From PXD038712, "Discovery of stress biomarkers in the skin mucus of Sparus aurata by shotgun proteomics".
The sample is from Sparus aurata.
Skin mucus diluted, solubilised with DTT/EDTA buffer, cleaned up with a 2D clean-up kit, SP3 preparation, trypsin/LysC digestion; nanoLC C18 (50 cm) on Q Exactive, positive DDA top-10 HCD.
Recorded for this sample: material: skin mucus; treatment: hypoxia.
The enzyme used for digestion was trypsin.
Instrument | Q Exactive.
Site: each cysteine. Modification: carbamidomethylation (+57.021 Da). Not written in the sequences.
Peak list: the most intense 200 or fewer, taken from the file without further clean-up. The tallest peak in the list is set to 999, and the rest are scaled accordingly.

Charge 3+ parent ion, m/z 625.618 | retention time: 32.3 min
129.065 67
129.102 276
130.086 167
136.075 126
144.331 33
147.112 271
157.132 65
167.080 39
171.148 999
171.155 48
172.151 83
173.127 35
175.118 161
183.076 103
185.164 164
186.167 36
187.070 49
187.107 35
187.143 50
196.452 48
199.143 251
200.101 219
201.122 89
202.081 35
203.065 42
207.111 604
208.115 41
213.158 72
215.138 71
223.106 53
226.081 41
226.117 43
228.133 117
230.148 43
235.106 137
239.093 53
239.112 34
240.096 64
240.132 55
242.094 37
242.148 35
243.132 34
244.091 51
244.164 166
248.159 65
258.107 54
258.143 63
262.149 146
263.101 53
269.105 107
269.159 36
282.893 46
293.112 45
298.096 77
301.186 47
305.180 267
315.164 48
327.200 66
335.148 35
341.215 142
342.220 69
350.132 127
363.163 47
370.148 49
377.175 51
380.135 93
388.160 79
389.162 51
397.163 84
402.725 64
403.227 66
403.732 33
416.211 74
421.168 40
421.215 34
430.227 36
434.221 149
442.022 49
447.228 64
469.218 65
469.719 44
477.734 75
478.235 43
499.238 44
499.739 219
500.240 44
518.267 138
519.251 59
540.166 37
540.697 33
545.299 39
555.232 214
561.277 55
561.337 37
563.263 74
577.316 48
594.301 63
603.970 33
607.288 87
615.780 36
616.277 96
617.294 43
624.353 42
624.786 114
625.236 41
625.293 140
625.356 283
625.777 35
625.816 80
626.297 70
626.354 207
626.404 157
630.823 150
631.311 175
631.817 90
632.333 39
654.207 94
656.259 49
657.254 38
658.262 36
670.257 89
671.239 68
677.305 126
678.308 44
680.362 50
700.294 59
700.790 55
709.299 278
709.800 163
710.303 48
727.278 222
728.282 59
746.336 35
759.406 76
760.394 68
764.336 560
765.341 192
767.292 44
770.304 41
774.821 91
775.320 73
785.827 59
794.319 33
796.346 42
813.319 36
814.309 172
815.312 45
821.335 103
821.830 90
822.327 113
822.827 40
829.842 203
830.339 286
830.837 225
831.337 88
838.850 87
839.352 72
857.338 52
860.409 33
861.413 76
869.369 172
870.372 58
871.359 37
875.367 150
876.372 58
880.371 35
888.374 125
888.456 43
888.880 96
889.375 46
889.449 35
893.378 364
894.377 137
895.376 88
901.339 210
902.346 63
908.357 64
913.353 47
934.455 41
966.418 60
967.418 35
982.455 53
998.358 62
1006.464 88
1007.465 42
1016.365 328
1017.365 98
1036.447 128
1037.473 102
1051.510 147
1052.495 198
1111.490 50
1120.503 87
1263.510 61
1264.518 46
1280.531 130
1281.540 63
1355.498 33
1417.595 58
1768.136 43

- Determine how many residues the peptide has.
  Residues: 16.

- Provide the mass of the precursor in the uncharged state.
  1873.832 Da, from (m/z − 1.00728) × 3.

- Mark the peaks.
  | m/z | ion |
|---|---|
| 129.102 | y1-H2O |
| 130.086 | y1-NH3 |
| 147.112 | y1 |
| 171.148 | a2 |
| 172.151 | a2 isotope |
| 187.070 | EG internal |
| 199.143 | b2 |
| 202.081 | SN internal |
| 215.138 | LE-CO internal |
| 226.081 | NE-H2O internal |
| 228.133 | VQ internal |
| 230.148 | y2-H2O |
| 243.132 | LE internal |
| 244.091 | NE internal |
| 248.159 | y2 |
| 269.105 | MH internal |
| 298.096 | HC internal |
| 305.180 | y3 |
| 327.200 | b3 |
| 388.160 | CNL internal |
| 397.163 | QMH internal |
| 416.211 | y4-H2O |
| 434.221 | y4 |
| 563.263 | y5 |
| 677.305 | y6 |
| 678.308 | y6 isotope |
| 700.294 | y12-H2O²⁺ |
| 700.790 | y12-H2O²⁺ isotope |
| 709.299 | y12²⁺ |
| 709.800 | y12²⁺ isotope |
| 710.303 | y12²⁺ 2nd isotope |
| 764.336 | y7 |
| 765.341 | y7 isotope |
| 774.821 | y13²⁺ |
| 775.320 | y13²⁺ isotope |
| 785.827 | b13²⁺ |
| 829.842 | y14-H2O²⁺ |
| 830.339 | y14-NH3²⁺ |
| 830.837 | y14-NH3²⁺ isotope |
| 831.337 | y14-NH3²⁺ 2nd isotope |
| 838.850 | y14²⁺ |
| 839.352 | y14²⁺ isotope |
| 869.369 | b7 |
| 870.372 | b7 isotope |
| 875.367 | y8-H2O |
| 876.372 | y8-H2O isotope |
| 888.374 | y15²⁺ |
| 888.880 | y15²⁺ isotope |
| 889.375 | y15²⁺ 2nd isotope |
| 893.378 | y8 |
| 894.377 | y8 isotope |
| 895.376 | y8 2nd isotope |
| 982.455 | b8 |
| 1006.464 | y9 |
| 1007.465 | y9 isotope |
| 1111.490 | b9 |
| 1120.503 | y10 |
| 1263.510 | y11-NH3 |
| 1264.518 | y11-NH3 isotope |
| 1280.531 | y11 |
| 1281.540 | y11 isotope |
| 1417.595 | y12 |

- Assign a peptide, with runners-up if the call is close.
  VVQMHCNLESNEEGTK (near certain)

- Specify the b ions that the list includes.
  b2, b3, b7, b8, b9 and b13.

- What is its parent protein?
  Nuclear receptor-binding protein 2 (NRBP2, A0A671XZI4), residues 420 to 435.